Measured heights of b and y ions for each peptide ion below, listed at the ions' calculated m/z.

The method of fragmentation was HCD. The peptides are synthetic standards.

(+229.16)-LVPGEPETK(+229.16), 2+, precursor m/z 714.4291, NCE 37
#1 m/z 343.254: 1.000 "b1"
#2 m/z 352.213: 0.020 "y4^2"
#3 m/z 376.276: 0.140 "y1"
#4 m/z 442.323: 0.720 "b2"
#5 m/z 477.323: 0.210 "y2"
#6 m/z 493.771: 0.030 "y7^2"
#7 m/z 596.397: 0.030 "b4"
#8 m/z 606.366: 0.030 "y3"
#9 m/z 703.419: 0.640 "y4"
#10 m/z 725.440: 0.140 "b5"
#11 m/z 889.483: 0.090 "y6"
#12 m/z 951.535: 0.020 "b7"
#13 m/z 986.536: 0.770 "y7"
#14 m/z 1085.604: 0.090 "y8"

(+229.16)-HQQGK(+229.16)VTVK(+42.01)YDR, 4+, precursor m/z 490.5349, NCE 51
#1 m/z 175.119: 0.770 "y1"
#2 m/z 184.118: 0.290 "b1^2"
#3 m/z 248.147: 0.380 "b2^2"
#4 m/z 290.146: 0.110 "y2"
#5 m/z 312.177: 0.070 "b3^2"
#6 m/z 340.688: 0.070 "b4^2"
#7 m/z 346.547: 0.040 "b5^3"
#8 m/z 367.229: 1.000 "b1"
#9 m/z 453.209: 0.210 "y3"
#10 m/z 495.288: 0.220 "b2"
#11 m/z 519.316: 0.080 "b5^2"
#12 m/z 623.315: 0.220 "y4"
#13 m/z 680.368: 0.060 "b4"
#14 m/z 722.383: 0.100 "y5"
#15 m/z 823.431: 0.060 "y6"
#16 m/z 922.499: 0.030 "y7"

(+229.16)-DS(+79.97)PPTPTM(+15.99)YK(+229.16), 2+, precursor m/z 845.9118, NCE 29
#1 m/z 345.197: 0.490 "b1"
#2 m/z 376.276: 0.190 "y1"
#3 m/z 512.195: 1.000 "b2"
#4 m/z 539.339: 0.110 "y2"
#5 m/z 590.318: 0.100 "y8^2"
#6 m/z 686.374: 0.050 "y3"
#7 m/z 807.349: 0.040 "b5"
#8 m/z 884.475: 0.150 "y5"
#9 m/z 1082.575: 0.050 "y7"
#10 m/z 1179.628: 0.600 "y8"
#11 m/z 1346.626: 0.030 "y9"

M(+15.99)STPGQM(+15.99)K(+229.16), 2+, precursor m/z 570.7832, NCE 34
#1 m/z 235.075: 0.380 "b2"
#2 m/z 336.122: 0.080 "b3"
#3 m/z 376.276: 0.100 "y1"
#4 m/z 403.226: 1.000 "y5^2"
#5 m/z 453.749: 0.160 "y6^2"
#6 m/z 523.311: 0.130 "y2"
#7 m/z 708.391: 0.080 "y4"
#8 m/z 805.444: 0.480 "y5"

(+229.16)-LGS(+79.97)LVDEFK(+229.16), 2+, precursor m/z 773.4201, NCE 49
#1 m/z 343.254: 1.000 "b1"
#2 m/z 376.276: 0.910 "y1"
#3 m/z 400.276: 0.740 "b2"
#4 m/z 523.344: 0.560 "y2"
#5 m/z 652.387: 0.430 "y3"
#6 m/z 767.414: 0.210 "y4"
#7 m/z 866.482: 0.060 "y5"
#8 m/z 979.566: 0.030 "y6"

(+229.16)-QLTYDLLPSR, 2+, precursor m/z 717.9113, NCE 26
#1 m/z 175.119: 0.120 "y1"
#2 m/z 358.229: 0.240 "b1"
#3 m/z 359.204: 0.140 "y3"
#4 m/z 471.313: 0.130 "b2"
#5 m/z 472.288: 0.050 "y4"
#6 m/z 572.361: 0.080 "b3"
#7 m/z 585.372: 1.000 "y5"
#8 m/z 700.399: 0.070 "y6"
#9 m/z 735.424: 0.050 "b4"
#10 m/z 850.451: 0.990 "b5"
#11 m/z 863.462: 0.080 "y7"
#12 m/z 963.535: 0.200 "b6"
#13 m/z 964.510: 0.200 "y8"
#14 m/z 1076.619: 0.350 "b7"
#15 m/z 1077.594: 0.320 "y9"
#16 m/z 1260.704: 0.070 "b9"

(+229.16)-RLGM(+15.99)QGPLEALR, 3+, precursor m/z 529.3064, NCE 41
#1 m/z 175.119: 1.000 "y1"
#2 m/z 193.639: 0.130 "b1^2"
#3 m/z 278.692: 0.080 "b3^2"
#4 m/z 288.203: 0.080 "y2"
#5 m/z 349.713: 0.160 "y6^2"
#6 m/z 352.210: 0.030 "b4^2"
#7 m/z 359.240: 0.490 "y3"
#8 m/z 378.224: 0.020 "y7^2"
#9 m/z 386.271: 0.040 "b1"
#10 m/z 416.239: 0.030 "b5^2"
#11 m/z 444.750: 0.110 "b6^2"
#12 m/z 488.283: 0.450 "y4"
#13 m/z 493.276: 0.030 "b7^2"
#14 m/z 499.355: 0.010 "b2"
#15 m/z 549.818: 0.100 "b8^2"
#16 m/z 556.377: 0.060 "b3"
#17 m/z 601.367: 0.380 "y5"
#18 m/z 614.339: 0.200 "b9^2"
#19 m/z 649.858: 0.050 "b10^2"
#20 m/z 698.420: 0.550 "y6"
#21 m/z 703.412: 0.010 "b4"
#22 m/z 755.441: 0.570 "y7"
#23 m/z 883.500: 0.140 "y8"
#24 m/z 888.492: 0.010 "b6"
#25 m/z 1227.672: 0.010 "b9"

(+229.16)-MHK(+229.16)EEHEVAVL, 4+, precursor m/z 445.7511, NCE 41
#1 m/z 132.102: 0.220 "y1"
#2 m/z 231.170: 0.030 "y2"
#3 m/z 249.638: 0.030 "b2^2"
#4 m/z 285.847: 0.010 "b3^3"
#5 m/z 328.862: 0.060 "b4^3"
#6 m/z 361.211: 0.050 "b1"
#7 m/z 371.876: 0.120 "b5^3"
#8 m/z 417.562: 0.340 "b6^3"
#9 m/z 428.267: 0.120 "b3^2"
#10 m/z 460.576: 0.250 "b7^3"
#11 m/z 492.789: 0.300 "b4^2"
#12 m/z 493.599: 0.030 "b8^3"
#13 m/z 498.270: 0.030 "b2"
#14 m/z 557.310: 1.000 "b5^2"
#15 m/z 625.839: 0.270 "b6^2"
#16 m/z 690.361: 0.110 "b7^2"
#17 m/z 739.895: 0.010 "b8^2"
#18 m/z 1113.613: 0.010 "b5"

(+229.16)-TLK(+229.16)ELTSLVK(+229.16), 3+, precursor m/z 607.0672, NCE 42
#1 m/z 331.218: 0.280 "b1"
#2 m/z 376.276: 1.000 "y1"
#3 m/z 401.284: 0.160 "b3^2"
#4 m/z 444.302: 0.150 "b2"
#5 m/z 445.300: 0.020 "y6^2"
#6 m/z 465.805: 0.670 "b4^2"
#7 m/z 475.344: 0.430 "y2"
#8 m/z 522.347: 0.280 "b5^2"
#9 m/z 572.871: 0.270 "b6^2"
#10 m/z 616.387: 0.540 "b7^2"
#11 m/z 672.929: 0.230 "b8^2"
#12 m/z 675.460: 0.300 "y4"
#13 m/z 688.450: 0.090 "y8^2"
#14 m/z 722.463: 0.080 "b9^2"
#15 m/z 744.992: 0.130 "y9^2"
#16 m/z 776.508: 0.330 "y5"
#17 m/z 801.560: 0.040 "b3"
#18 m/z 889.592: 0.140 "y6"
#19 m/z 930.602: 0.070 "b4"
#20 m/z 1018.635: 0.090 "y7"
#21 m/z 1043.687: 0.030 "b5"
#22 m/z 1144.734: 0.030 "b6"
#23 m/z 1231.766: 0.030 "b7"
#24 m/z 1344.850: 0.020 "b8"

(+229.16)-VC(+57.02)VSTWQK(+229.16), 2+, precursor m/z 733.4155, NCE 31
#1 m/z 329.239: 1.000 "b1"
#2 m/z 376.276: 0.680 "y1"
#3 m/z 489.269: 0.600 "b2"
#4 m/z 504.334: 0.520 "y2"
#5 m/z 569.300: 0.010 "y7^2"
#6 m/z 588.338: 0.480 "b3"
#7 m/z 675.370: 0.320 "b4"
#8 m/z 690.414: 0.380 "y3"
#9 m/z 776.417: 0.350 "b5"
#10 m/z 791.461: 0.290 "y4"
#11 m/z 878.493: 0.660 "y5"
#12 m/z 962.497: 0.190 "b6"
#13 m/z 977.562: 0.240 "y6"
#14 m/z 1090.555: 0.230 "b7"
#15 m/z 1137.592: 0.780 "y7"

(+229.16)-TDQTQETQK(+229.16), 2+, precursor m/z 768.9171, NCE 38
#1 m/z 331.218: 0.190 "b1"
#2 m/z 376.276: 0.480 "y1"
#3 m/z 446.245: 1.000 "b2"
#4 m/z 504.334: 0.280 "y2"
#5 m/z 546.298: 0.100 "y7^2"
#6 m/z 574.303: 0.280 "b3"
#7 m/z 605.382: 0.430 "y3"
#8 m/z 675.351: 0.160 "b4"
#9 m/z 734.425: 0.190 "y4"
#10 m/z 803.410: 0.190 "b5"
#11 m/z 862.483: 0.180 "y5"
#12 m/z 932.452: 0.400 "b6"
#13 m/z 963.531: 0.210 "y6"
#14 m/z 1033.500: 0.120 "b7"
#15 m/z 1091.589: 0.250 "y7"
#16 m/z 1161.558: 0.070 "b8"
#17 m/z 1206.616: 0.140 "y8"

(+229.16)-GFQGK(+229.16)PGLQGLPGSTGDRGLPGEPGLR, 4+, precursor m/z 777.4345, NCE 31
#1 m/z 175.119: 0.091 "y1"
#2 m/z 442.277: 0.545 "y4"
#3 m/z 488.803: 0.364 "b5^2"
#4 m/z 526.304: 0.182 "y10^2"
#5 m/z 622.382: 0.091 "b8^2"
#6 m/z 686.411: 0.091 "b9^2"
#7 m/z 714.922: 0.091 "b10^2"
#8 m/z 725.394: 0.091 "y7"
#9 m/z 771.464: 0.273 "b11^2"
#10 m/z 783.405: 0.182 "y16^2"
#11 m/z 868.458: 0.091 "y18^2"
#12 m/z 889.154: 1.000 "b23^3"
#13 m/z 940.512: 0.091 "b25^3"
#14 m/z 940.849: 0.091 "y26^3"
#15 m/z 978.206: 0.182 "b26^3"
#16 m/z 1028.565: 0.091 "b17^2"
#17 m/z 1066.066: 0.273 "y22^2"

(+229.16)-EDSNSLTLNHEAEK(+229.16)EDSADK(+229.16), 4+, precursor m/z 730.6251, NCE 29
#1 m/z 376.276: 0.333 "y1"
#2 m/z 474.240: 0.148 "b2"
#3 m/z 491.303: 0.074 "y2"
#4 m/z 561.272: 0.074 "b3"
#5 m/z 562.340: 0.037 "y3"
#6 m/z 572.965: 0.444 "y11^3"
#7 m/z 610.979: 0.185 "y12^3"
#8 m/z 625.853: 0.185 "y7^2"
#9 m/z 648.674: 0.111 "y13^3"
#10 m/z 649.372: 0.481 "y4"
#11 m/z 670.836: 0.259 "b10^2"
#12 m/z 675.315: 0.185 "b4"
#13 m/z 676.353: 0.111 "b14^3"
#14 m/z 682.357: 0.185 "y14^3"
#15 m/z 690.375: 0.222 "y8^2"
#16 m/z 719.367: 0.111 "b15^3"
#17 m/z 720.051: 0.037 "y15^3"
#18 m/z 725.893: 1.000 "y9^2"
#19 m/z 735.357: 0.296 "b11^2"
#20 m/z 757.710: 0.407 "b16^3"
#21 m/z 762.347: 0.519 "b5"
#22 m/z 764.399: 0.148 "y5"
#23 m/z 770.876: 0.074 "b12^2"
#24 m/z 787.076: 0.037 "y17^3"
#25 m/z 790.414: 0.963 "y10^2"
#26 m/z 810.399: 0.074 "b18^3"
#27 m/z 816.087: 0.074 "y18^3"
#28 m/z 835.397: 0.074 "b13^2"
#29 m/z 848.742: 0.111 "b19^3"
#30 m/z 854.429: 0.037 "y19^3"
#31 m/z 858.944: 0.704 "y11^2"
#32 m/z 875.431: 0.296 "b6"
#33 m/z 893.441: 0.111 "y6"
#34 m/z 915.965: 0.593 "y12^2"
#35 m/z 972.507: 0.259 "y13^2"
#36 m/z 976.478: 0.370 "b7"
#37 m/z 1023.031: 0.222 "y14^2"
#38 m/z 1089.562: 0.185 "b8"
#39 m/z 1203.605: 0.370 "b9"